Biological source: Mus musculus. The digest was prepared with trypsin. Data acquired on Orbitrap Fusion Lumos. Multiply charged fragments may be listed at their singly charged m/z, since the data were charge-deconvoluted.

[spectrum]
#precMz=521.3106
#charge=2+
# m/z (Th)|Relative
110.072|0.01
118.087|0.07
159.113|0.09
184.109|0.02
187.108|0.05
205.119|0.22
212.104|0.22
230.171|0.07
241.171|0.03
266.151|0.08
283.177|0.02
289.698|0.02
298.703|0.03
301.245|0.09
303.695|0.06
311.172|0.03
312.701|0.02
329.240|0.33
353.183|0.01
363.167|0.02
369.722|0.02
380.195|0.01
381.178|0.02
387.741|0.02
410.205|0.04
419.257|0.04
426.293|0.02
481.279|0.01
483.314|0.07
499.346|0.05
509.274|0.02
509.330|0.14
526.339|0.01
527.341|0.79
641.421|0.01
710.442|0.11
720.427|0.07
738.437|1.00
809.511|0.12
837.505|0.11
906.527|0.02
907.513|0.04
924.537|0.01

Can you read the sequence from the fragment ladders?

Precursor at m/z 521.3106 and 2+, hence neutral mass 1040.607 Da.

b series from the N-terminal end, starting value H+ (1.007):
b1 329.240: +328.233 = V with the terminal +229.16
b2 426.293: +97.053 = P
b3 527.341: +101.048 = T
b5 738.437: +211.096 = a gap, perhaps N + P
b6 837.505: +99.068 = V
b7 924.537: +87.032 = S
Gap between the last b ion and the whole peptide (MH+, less water): 99.07 = V

These singly charged ions give only part of the sequence: (+229.16)-VPT[211.096]VSV.

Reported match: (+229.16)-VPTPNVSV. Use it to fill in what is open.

- PN: calculated 211.096, observed 211.096
The peptide's calculated mass is 1040.607 Da.

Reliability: very high, 99%
Identified fragments:
m/z 738.437: b5
m/z 527.341: b3
m/z 329.240: b1
m/z 212.104: int. PN
m/z 205.119: y2
m/z 509.330: b3-H2O
m/z 809.511: a6
m/z 710.442: a5
m/z 837.505: b6
m/z 301.245: a1
m/z 720.427: b5-H2O
m/z 230.171: tag ion
m/z 118.087: y1
m/z 187.108: y2-H2O
m/z 499.346: a3
m/z 410.205: int. PTPN
m/z 907.513: b7-NH3
m/z 311.172: int. PNV
m/z 906.527: b7-H2O
m/z 184.109: int. PN-CO
m/z 426.293: b2
m/z 509.274: int. PTPNV
m/z 924.537: b7